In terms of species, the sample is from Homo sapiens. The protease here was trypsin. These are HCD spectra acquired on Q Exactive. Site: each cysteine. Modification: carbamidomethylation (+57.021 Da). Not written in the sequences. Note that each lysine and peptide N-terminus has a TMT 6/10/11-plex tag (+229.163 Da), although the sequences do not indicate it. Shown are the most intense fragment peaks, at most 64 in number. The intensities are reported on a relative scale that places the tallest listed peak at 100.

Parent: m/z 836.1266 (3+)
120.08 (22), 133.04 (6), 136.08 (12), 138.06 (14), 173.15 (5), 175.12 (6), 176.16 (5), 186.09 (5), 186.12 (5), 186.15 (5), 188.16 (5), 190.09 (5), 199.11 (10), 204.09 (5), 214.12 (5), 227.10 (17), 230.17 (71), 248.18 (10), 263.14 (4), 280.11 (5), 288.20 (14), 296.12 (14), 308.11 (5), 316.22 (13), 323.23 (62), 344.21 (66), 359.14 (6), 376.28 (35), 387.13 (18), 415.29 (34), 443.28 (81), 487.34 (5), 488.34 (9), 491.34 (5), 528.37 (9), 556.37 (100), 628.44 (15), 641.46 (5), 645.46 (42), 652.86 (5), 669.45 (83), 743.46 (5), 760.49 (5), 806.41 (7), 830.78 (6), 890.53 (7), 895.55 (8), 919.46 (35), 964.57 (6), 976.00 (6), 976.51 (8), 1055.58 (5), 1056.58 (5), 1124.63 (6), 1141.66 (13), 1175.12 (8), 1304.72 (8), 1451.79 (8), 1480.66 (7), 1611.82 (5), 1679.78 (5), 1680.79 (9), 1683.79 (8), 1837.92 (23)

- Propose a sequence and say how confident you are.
  NVLLPECFYSFFDLRK
Match confidence: 0.99

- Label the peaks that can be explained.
  imm F = 120.08; imm C(cam) = 133.04; imm Y = 136.08; internal PE-CO = 199.11; internal PE = 227.10; tag ion = 230.17; internal CF-CO = 280.11; internal CF = 308.11; a1 = 316.22; y3^2+ = 323.23; b1 = 344.21; y1 = 376.28; internal PEC = 387.13; a2 = 415.29; b2 = 443.28; a3 = 528.37; b3 = 556.37; y3-NH3 = 628.44; a4 = 641.46; y3 = 645.46; y8^2+ = 652.86; b4 = 669.45; y4-NH3 = 743.46; y4 = 760.49; y10^2+ = 806.41; y5-NH3 = 890.53; b6 = 895.55; y12^2+ = 919.46; y13^2+ = 976.00; y13^2+ M+1 = 976.51; b7 = 1055.58; b7 M+1 = 1056.58; y7-NH3 = 1124.63; y7 = 1141.66; y8 = 1304.72; y9 = 1451.79; y10 = 1611.82; y12 = 1837.92

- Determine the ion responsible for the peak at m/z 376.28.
  m/z 376.28 represents y1, namely the last residue (K), charge 1+.